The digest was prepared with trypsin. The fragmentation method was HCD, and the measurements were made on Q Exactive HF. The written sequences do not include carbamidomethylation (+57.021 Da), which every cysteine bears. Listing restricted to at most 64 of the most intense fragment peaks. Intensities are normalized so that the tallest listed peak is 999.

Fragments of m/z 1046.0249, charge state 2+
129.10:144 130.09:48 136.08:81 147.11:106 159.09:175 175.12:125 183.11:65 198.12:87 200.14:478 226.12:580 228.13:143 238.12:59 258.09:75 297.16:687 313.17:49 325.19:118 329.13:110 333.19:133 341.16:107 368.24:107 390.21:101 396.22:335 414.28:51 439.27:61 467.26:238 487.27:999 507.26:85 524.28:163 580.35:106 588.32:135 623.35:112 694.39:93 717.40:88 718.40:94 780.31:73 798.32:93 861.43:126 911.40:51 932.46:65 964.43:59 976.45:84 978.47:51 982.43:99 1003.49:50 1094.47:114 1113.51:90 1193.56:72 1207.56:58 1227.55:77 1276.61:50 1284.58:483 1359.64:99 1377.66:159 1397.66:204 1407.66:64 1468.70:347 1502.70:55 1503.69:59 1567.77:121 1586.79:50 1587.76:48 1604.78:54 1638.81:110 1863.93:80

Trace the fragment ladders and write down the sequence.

The neutral mass calculated from the precursor m/z 1046.0249 and charge 2+ is 2090.035 Da.

y series, reading in from the C-terminus, initial value water plus a proton (19.018):
y1 147.11: +128.09 = K
y2 333.19: +186.08 = W
y3 390.21: +57.02 = G
y4 487.27: +97.06 = P
y5 588.32: +101.05 = T
y7 861.43: +273.11 = possibly C(+57.02) + L/I, or S + W (order not shown)
y8 976.45: +115.02 = D
y9 1113.51: +137.06 = H
y10 1227.55: +114.04 = N
y11 1284.58: +57.03 = G
y12 1397.66: +113.08 = L/I
y13 1468.70: +71.04 = A
y14 1567.77: +99.07 = V
y15 1638.81: +71.04 = A
y17 1863.93: +225.12 = possibly P + Q (order not shown)
Step from the final y ion to the whole peptide (MH+): 227.11 = possibly L/I + N, or Q + V (order not shown)

Here is the b series, read from the N-terminus and starting from a proton (1.007):
b2 228.13: +227.12 = possibly A + R, or L/I + N, or Q + V (order not shown)
b3 325.19: +97.06 = P
b5 524.28: +199.09 = possibly A + Q (order not shown)
b6 623.35: +99.07 = V
b7 694.39: +71.04 = A
b ion 1604.78: +910.39 = an unread stretch

From b 325.19, y 1638.81 and the neutral mass: 128.05 = Q

These singly charged ions give only part of the sequence: (227.12 Da)PQAVALGNHD(273.11 Da)TPGWK. L is written for L/I.

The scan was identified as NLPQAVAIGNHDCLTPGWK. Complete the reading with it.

- NL: calculated 227.127, observed 227.12
- C(+57.02)L: calculated 273.115, observed 273.11
Total: 2090.037 Da calculated, 2090.035 Da from the precursor.

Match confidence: 99%
Peak annotations: 147.11 y1 | 333.19 y2 | 390.21 y3 | 487.27 y4 | 588.32 y5 | 861.43 y7 | 976.45 y8 | 1113.51 y9 | 1227.55 y10 | 1284.58 y11 | 1397.66 y12 | 1468.70 y13 | 1567.77 y14 | 1638.81 y15 | 1863.93 y17 | 932.46 y17^2 | 228.13 b2 | 325.19 b3 | 524.28 b5 | 623.35 b6 | 694.39 b7 | 1604.78 b15 | 129.10 y1-18 | 130.09 y1-17 | 507.26 b5-17 | 1586.79 b15-18 | 1587.76 b15-17 | 200.14 a2 | 198.12 PQ-28 internal | 226.12 PQ internal | 297.16 PQA internal | 341.16 PGW internal | 396.22 PQAV internal | 467.26 PQAVA internal | 580.35 PQAVAI internal | 159.09 W immonium